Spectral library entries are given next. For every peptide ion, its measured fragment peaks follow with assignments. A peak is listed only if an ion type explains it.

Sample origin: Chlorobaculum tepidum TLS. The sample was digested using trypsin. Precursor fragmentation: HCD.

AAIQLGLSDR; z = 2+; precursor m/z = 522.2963
185.128 <11> <internal AI>
201.124 <4> <internal LS>
214.155 <7> <internal IQ-CO>
242.150 <35> <internal IQ>
256.166 <15> <b3>
273.119 <4> <y2-NH3>
313.188 <9> <internal AIQ>
377.179 <15> <y3>
384.225 <10> <b4>
385.712 <18> <y7-H2O++>
490.261 <8> <y4>
547.284 <100> <y5>
660.367 <85> <y6>
770.414 <5> <y7-H2O>
771.398 <26> <y7-NH3>
788.425 <67> <y7>
901.508 <15> <y8>
Match confidence: 99%